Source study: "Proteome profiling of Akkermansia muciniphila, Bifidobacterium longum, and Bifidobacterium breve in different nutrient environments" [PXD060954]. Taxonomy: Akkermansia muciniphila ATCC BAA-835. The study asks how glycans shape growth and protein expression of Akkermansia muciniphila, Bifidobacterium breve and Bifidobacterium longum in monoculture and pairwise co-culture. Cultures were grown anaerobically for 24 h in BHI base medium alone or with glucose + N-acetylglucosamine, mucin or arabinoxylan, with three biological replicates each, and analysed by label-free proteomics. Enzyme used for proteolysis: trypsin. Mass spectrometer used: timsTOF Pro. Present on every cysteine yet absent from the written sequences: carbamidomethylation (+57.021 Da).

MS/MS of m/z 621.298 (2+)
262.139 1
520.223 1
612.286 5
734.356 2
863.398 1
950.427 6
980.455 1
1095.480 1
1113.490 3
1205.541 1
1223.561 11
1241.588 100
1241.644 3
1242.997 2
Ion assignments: 262.139 y2+ +DK; 520.223 y4+ +EE; 734.356 y6+ +LT; 863.398 y7+ +E; 950.427 y8+ +S; 1113.490 y9+ +Y; 980.455 b8+; 1095.480 b9+ +D; 612.286 precursor-H2O++; 1241.588 precursor+
Call: KYSELTEEDK
Chance of being right: 99%
Modifications: none; Calculated mass: 1240.5823 Da; Matched intensity: 88%; Source protein: Chaperone protein DnaK (dnaK, B2UKV6); Protein positions: 76-85; Species: Akkermansia muciniphila; Residues whose order the peaks leave open: L5-T6